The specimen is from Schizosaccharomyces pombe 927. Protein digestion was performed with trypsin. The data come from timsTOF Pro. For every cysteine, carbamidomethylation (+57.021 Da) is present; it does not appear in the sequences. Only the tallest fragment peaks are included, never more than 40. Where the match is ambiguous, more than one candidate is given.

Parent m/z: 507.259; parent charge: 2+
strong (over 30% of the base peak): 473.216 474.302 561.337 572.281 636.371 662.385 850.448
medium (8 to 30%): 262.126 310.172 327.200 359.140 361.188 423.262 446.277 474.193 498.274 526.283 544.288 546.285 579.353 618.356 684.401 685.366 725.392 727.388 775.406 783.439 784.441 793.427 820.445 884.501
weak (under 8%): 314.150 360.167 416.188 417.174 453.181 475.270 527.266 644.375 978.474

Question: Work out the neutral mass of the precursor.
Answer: The calculation (m/z − 1.00728) × 2 returns 1012.503 Da.

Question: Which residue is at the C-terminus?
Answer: R, arginine.

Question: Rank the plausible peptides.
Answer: YGMTSLSVR [firm]

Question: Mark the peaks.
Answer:
mz,ion
453.18,b4
474.30,y4
561.34,y5
644.38,y6-H2O
662.39,y6
793.43,y7
850.45,y8